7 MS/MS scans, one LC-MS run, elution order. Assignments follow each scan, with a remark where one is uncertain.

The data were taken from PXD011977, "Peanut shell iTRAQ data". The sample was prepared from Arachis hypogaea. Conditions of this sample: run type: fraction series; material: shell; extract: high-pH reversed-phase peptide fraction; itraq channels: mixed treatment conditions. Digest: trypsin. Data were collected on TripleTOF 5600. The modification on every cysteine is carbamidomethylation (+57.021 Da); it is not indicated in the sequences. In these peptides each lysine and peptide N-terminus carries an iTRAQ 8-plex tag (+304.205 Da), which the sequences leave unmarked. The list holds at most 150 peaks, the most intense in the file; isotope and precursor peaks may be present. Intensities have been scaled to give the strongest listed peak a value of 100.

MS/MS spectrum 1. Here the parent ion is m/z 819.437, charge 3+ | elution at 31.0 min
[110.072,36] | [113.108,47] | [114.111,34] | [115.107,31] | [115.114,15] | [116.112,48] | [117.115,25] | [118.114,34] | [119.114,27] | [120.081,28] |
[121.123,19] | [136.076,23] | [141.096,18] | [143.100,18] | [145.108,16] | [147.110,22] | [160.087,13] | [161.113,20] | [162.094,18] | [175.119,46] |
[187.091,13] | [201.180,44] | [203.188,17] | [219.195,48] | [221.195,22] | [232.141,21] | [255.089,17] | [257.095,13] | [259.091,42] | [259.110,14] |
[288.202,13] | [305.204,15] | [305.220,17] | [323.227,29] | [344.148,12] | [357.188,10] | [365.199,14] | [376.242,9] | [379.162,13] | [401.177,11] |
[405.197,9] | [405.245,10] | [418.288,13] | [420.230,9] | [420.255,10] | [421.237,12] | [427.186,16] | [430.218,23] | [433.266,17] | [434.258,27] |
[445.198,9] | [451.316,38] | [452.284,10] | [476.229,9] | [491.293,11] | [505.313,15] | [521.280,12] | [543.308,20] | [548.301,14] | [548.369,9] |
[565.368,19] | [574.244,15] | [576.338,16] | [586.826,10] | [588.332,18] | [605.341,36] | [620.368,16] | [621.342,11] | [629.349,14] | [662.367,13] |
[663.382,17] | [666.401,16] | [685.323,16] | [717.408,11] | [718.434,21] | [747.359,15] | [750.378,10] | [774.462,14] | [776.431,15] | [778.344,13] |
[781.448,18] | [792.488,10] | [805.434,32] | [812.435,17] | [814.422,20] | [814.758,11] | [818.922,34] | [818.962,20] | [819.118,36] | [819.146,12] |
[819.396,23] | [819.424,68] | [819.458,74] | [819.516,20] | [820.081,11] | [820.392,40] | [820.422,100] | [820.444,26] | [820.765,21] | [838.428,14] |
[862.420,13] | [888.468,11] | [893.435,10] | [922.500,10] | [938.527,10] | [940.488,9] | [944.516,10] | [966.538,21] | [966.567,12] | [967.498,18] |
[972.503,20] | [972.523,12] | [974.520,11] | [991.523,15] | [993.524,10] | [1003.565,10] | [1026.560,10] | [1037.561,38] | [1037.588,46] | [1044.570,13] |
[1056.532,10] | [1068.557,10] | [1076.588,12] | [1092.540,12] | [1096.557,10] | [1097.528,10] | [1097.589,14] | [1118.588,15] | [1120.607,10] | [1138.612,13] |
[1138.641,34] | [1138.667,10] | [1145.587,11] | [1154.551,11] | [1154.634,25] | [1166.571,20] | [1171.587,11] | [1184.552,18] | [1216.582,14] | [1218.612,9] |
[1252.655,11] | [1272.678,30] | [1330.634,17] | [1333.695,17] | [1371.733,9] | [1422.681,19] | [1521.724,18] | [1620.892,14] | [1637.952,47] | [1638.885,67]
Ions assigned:
451.316 y1
565.368 y3
666.401 y4
781.448 y5
1171.587 y8
376.242 b1
430.218 b5++
972.523 b6
543.308 b7++
586.826 b8++
838.428 b12++
893.435 y6-NH3
1154.551 y8-NH3
357.188 b4-H2O++
1154.634 b8-H2O
110.072 H immonium
113.108 reporter ion
114.111 reporter ion
115.107 reporter ion
115.114 reporter ion
116.112 reporter ion
117.115 reporter ion
118.114 reporter ion
119.114 reporter ion
121.123 reporter ion
Candidate: AMHSQILSIFNEDTGGK 0.65

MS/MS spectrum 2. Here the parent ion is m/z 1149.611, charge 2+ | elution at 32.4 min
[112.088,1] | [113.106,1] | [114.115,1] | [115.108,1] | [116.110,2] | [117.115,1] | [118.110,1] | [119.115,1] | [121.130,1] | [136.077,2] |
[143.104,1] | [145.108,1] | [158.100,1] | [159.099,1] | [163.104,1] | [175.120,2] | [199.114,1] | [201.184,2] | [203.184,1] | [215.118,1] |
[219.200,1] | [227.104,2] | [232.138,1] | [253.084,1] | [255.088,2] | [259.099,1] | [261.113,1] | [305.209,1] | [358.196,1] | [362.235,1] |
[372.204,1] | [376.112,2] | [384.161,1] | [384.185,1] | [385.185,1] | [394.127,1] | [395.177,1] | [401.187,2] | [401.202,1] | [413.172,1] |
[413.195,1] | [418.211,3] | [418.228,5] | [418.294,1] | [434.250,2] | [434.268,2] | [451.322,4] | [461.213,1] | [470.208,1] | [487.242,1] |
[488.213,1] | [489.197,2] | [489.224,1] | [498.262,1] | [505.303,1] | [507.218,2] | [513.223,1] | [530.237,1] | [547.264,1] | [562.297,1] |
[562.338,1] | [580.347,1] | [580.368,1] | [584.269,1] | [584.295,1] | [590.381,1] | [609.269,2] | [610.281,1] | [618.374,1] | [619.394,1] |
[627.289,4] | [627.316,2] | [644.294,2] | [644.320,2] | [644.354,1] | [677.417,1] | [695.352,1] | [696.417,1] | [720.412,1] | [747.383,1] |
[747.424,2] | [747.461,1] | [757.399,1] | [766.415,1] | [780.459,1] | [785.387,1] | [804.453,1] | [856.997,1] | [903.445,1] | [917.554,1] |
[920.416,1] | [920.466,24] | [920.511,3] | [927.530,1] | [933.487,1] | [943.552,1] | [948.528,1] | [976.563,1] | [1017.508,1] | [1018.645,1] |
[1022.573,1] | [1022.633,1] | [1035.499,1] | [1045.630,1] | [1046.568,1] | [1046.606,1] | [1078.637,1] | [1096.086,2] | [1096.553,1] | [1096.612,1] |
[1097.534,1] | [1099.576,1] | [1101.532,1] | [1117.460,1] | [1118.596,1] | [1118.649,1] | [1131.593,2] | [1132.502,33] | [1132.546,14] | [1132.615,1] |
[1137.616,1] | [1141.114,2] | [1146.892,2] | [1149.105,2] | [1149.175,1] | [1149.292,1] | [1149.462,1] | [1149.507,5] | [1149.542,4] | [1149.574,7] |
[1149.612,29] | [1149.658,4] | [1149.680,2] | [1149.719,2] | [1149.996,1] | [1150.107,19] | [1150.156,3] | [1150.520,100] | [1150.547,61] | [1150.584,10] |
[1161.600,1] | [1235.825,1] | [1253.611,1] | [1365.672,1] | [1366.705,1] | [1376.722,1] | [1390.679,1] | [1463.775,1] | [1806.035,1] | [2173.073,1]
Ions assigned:
451.322 y1
580.368 y2
780.459 y4
1022.573 y6
1137.616 y7
434.250 b1
618.374 b3
747.424 b4
933.487 b5
1046.568 b6
1161.600 b7
1390.679 b9
562.338 y2-H2O
590.381 a3
1141.114 p-NH3++
305.209 tag ion
113.106 reporter ion
114.115 reporter ion
115.108 reporter ion
116.110 reporter ion
117.115 reporter ion
118.110 reporter ion
119.115 reporter ion
Candidate: EALEWLDDNQTVEK 0.90
Elemental formula: C87[13C]14H160N24[15N]2O34
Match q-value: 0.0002

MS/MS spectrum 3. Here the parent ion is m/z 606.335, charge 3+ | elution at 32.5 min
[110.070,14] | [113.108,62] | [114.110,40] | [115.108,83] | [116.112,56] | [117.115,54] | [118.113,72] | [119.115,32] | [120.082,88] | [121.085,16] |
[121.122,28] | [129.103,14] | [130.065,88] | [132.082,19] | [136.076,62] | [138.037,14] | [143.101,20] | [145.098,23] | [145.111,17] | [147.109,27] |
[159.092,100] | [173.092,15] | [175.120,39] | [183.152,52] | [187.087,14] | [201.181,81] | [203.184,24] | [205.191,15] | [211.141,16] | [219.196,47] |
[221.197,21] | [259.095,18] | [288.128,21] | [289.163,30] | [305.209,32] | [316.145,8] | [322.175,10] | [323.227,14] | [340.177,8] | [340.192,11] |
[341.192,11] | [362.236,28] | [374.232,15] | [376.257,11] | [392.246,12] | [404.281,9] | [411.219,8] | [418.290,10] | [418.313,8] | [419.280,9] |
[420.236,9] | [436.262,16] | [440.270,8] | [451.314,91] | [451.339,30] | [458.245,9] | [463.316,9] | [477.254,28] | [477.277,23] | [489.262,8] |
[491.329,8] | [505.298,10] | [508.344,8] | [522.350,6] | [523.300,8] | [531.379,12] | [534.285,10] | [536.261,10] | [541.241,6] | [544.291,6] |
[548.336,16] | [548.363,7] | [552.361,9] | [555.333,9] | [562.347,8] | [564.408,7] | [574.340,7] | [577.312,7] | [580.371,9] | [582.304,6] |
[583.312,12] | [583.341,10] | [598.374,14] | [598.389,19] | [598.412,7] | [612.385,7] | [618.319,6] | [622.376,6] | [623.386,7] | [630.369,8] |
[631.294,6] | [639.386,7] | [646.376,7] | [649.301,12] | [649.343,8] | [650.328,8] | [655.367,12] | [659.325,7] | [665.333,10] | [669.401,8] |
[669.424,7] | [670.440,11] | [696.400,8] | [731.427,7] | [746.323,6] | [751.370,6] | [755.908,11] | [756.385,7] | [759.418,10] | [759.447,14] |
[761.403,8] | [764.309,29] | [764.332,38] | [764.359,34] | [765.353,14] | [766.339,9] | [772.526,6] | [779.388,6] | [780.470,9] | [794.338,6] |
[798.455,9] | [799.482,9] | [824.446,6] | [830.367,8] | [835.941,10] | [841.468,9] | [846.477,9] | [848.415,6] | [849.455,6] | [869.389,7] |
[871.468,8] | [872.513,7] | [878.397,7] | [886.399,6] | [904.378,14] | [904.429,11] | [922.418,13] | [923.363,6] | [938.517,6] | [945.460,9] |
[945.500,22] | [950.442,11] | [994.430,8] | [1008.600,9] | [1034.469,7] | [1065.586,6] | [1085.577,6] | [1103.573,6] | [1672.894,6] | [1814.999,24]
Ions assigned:
175.120 y1
289.163 y2
630.369 y5
761.403 y6
392.246 b1
548.336 b3
872.513 b6
463.316 a2
113.108 reporter ion
114.110 reporter ion
115.108 reporter ion
116.112 reporter ion
117.115 reporter ion
118.113 reporter ion
119.115 reporter ion
121.122 reporter ion
Candidate: SVGPNIPSMILDNR 0.90
Elemental formula: C71[13C]7H133N22[15N]O24S
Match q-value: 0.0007
Protein: Glycosyltransferase (Ahy_B04g073560, A0A444ZQR5)
Protein positions: 264-277
Protein's organism: Arachis hypogaea

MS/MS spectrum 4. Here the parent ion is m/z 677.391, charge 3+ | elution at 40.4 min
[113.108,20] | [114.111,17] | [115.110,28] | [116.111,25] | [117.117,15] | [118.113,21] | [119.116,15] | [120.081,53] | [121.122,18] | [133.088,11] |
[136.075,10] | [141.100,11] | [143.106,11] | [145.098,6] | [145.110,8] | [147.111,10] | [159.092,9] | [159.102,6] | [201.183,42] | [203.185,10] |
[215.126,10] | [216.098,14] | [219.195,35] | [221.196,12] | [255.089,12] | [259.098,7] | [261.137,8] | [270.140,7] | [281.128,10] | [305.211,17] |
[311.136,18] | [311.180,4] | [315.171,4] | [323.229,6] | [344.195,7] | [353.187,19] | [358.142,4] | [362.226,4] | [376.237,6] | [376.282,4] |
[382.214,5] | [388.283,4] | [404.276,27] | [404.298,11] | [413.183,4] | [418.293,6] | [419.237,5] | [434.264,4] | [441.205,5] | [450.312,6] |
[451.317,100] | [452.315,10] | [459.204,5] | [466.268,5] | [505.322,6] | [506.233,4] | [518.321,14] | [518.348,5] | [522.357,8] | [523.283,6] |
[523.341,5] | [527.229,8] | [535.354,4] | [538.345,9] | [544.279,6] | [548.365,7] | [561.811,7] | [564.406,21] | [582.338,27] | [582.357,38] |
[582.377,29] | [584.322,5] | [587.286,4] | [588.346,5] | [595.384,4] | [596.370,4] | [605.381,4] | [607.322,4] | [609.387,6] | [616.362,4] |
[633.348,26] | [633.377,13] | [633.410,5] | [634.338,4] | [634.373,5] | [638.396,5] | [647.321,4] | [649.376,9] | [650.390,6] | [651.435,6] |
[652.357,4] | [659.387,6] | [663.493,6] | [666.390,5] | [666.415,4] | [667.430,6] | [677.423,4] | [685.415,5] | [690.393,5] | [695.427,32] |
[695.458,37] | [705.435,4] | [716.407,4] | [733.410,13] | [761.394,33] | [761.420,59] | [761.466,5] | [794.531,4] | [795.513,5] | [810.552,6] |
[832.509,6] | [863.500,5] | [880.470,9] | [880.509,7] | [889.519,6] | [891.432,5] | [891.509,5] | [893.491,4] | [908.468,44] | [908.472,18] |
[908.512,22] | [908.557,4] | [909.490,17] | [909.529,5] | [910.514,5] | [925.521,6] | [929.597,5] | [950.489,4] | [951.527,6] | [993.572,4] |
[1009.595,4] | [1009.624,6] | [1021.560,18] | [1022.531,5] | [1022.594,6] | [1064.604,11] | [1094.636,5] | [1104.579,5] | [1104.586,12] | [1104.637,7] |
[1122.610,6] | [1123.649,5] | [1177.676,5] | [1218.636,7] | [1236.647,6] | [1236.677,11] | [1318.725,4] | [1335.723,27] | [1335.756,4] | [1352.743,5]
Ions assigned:
451.317 y1
582.357 y2
695.427 y3
908.557 y5
1009.595 y6
404.276 b1
518.321 b2
633.348 b3
761.420 b4
908.472 b5
1021.560 b6
1122.610 b7
1236.647 b8
1335.723 b9
891.509 y5-NH3
690.393 y9-H2O++
891.432 b5-NH3
1104.586 b7-H2O
1218.636 b8-H2O
376.282 a1
733.410 a4
305.211 tag ion
113.108 reporter ion
114.111 reporter ion
115.110 reporter ion
116.111 reporter ion
117.117 reporter ion
118.113 reporter ion
119.116 reporter ion
121.122 reporter ion
Candidate: VNDQFLTNVLMK 0.99
Elemental formula: C77[13C]14H152N22[15N]2O25S
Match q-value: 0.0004

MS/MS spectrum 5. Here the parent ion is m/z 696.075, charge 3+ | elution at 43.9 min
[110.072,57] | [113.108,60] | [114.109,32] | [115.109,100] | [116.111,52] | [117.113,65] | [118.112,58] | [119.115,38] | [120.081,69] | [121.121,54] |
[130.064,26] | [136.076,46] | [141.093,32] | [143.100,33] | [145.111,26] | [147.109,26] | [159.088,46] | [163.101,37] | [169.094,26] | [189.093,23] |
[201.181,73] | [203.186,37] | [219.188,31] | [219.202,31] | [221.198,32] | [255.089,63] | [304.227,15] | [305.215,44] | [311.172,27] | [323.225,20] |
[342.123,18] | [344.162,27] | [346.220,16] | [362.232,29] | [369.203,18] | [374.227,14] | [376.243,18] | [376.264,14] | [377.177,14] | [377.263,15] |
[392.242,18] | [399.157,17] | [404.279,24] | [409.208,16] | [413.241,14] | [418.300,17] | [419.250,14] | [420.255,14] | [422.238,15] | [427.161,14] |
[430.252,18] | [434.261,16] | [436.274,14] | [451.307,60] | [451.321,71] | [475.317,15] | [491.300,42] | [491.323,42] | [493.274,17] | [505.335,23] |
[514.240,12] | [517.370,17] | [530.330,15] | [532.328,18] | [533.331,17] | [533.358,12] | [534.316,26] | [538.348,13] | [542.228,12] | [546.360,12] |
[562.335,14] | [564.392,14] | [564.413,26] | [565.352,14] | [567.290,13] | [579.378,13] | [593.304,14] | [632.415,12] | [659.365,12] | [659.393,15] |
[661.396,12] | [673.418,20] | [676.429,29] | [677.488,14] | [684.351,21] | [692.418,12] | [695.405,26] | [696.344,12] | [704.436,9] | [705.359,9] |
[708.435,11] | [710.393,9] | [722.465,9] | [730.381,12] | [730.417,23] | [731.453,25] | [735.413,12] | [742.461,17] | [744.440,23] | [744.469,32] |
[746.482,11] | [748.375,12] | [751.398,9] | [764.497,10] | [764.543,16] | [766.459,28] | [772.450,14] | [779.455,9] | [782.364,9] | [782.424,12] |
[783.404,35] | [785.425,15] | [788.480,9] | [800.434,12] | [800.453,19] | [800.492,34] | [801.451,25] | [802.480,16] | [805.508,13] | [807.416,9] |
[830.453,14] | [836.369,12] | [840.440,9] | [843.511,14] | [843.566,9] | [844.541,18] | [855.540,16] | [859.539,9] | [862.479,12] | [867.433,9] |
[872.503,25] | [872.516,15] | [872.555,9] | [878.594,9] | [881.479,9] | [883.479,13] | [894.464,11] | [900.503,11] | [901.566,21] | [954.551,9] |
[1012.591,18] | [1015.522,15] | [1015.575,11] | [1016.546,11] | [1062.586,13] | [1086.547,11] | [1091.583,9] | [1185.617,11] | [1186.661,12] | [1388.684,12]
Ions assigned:
451.321 y1
564.392 y2
677.488 y3
901.566 y5
362.232 b1
530.330 b3
659.365 b4
730.417 b5
801.451 b6
900.503 b7
1015.522 b8
705.359 b12++
872.516 a7
110.072 H immonium
305.215 tag ion
113.108 reporter ion
114.109 reporter ion
115.109 reporter ion
116.111 reporter ion
117.113 reporter ion
118.112 reporter ion
119.115 reporter ion
121.121 reporter ion
Candidate: GPAEAAVDAVHSLLK 0.90
Elemental formula: C79[13C]14H156N24[15N]2O27
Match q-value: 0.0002

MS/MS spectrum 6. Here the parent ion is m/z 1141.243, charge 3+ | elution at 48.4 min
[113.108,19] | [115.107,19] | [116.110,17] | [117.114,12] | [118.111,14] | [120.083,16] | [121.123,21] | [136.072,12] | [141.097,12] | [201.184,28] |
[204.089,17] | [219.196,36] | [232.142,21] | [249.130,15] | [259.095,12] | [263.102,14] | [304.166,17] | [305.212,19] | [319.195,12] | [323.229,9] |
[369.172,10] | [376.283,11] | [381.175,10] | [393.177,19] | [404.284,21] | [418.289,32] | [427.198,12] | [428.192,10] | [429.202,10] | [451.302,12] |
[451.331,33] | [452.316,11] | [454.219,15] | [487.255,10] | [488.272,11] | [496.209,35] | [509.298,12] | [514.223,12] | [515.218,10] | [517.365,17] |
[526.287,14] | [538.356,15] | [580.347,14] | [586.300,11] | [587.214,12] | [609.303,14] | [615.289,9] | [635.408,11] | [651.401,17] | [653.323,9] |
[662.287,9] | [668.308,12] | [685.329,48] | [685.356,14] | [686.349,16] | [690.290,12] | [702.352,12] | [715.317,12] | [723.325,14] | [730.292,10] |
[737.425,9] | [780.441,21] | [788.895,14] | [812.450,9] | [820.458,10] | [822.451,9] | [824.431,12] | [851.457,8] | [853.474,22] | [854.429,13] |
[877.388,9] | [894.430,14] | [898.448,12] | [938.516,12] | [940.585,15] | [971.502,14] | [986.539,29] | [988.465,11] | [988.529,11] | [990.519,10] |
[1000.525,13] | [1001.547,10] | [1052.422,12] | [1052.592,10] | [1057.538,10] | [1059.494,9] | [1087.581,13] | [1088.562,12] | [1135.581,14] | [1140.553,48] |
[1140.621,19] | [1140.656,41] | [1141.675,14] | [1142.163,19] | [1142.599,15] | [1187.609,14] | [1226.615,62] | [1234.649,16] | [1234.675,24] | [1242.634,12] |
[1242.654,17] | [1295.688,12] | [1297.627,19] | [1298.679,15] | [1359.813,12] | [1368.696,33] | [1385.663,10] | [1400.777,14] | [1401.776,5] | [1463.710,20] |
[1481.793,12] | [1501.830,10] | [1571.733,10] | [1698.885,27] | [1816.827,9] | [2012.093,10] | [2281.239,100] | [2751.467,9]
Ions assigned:
232.142 y2
418.289 b1
820.458 b5
1135.581 b8
1234.649 b9
1463.710 b12
971.502 y19-NH3++
1057.538 y21-NH3++
113.108 reporter ion
115.107 reporter ion
116.110 reporter ion
117.114 reporter ion
118.111 reporter ion
121.123 reporter ion
Candidate: ISSNNSNNVGDGLAFFIAAPETTIPPGSNGR 0.60

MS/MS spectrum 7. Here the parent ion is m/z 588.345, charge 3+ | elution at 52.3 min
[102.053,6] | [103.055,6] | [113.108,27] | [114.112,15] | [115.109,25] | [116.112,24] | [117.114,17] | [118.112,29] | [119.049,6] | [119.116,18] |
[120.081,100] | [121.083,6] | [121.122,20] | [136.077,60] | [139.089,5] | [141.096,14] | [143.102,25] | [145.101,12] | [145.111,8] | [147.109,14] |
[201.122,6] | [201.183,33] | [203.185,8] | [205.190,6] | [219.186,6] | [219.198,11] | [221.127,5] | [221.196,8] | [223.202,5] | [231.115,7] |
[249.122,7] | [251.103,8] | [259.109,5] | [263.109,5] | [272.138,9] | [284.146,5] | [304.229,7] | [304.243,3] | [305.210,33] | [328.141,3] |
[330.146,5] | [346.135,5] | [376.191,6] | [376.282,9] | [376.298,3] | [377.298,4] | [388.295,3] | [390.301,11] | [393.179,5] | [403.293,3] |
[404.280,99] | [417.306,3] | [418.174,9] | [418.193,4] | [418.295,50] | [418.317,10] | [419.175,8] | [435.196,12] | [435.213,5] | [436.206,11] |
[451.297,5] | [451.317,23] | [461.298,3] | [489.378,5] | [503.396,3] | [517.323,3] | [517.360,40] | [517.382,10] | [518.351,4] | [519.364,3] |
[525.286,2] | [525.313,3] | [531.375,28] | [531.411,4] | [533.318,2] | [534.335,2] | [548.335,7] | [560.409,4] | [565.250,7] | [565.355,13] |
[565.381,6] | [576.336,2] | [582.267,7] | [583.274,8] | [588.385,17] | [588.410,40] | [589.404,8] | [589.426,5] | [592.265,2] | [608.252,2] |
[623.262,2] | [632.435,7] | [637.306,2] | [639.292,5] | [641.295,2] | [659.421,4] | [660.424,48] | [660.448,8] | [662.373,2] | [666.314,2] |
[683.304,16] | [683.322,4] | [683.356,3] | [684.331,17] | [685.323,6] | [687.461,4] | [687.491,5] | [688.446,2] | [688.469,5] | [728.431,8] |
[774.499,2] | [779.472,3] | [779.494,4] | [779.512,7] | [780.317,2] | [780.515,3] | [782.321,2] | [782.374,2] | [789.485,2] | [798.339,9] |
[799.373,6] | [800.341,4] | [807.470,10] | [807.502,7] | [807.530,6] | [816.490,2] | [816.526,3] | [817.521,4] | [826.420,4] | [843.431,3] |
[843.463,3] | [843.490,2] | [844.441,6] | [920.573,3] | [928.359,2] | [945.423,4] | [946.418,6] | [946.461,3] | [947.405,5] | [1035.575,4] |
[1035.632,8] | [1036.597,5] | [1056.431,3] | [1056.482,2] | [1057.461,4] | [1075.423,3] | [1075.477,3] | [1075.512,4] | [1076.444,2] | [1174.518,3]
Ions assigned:
451.317 y1
565.355 y2
728.431 y3
843.463 y4
418.295 b1
531.375 b2
660.424 b3
807.502 b4
920.573 b5
548.335 y2-NH3
826.420 y4-NH3
789.485 b4-H2O
390.301 a1
632.435 a3
779.494 a4
102.053 E immonium
136.077 Y immonium
305.210 tag ion
113.108 reporter ion
114.112 reporter ion
115.109 reporter ion
116.112 reporter ion
117.114 reporter ion
118.112 reporter ion
119.116 reporter ion
121.122 reporter ion
Candidate: ILEFLDYNK 0.99
Elemental formula: C69[13C]14H131N17[15N]2O22
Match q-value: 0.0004
Protein: protein disulfide-isomerase (Ahy_A07g037335, A0A444Y916)
Protein positions: 285-293
Protein's organism: Arachis hypogaea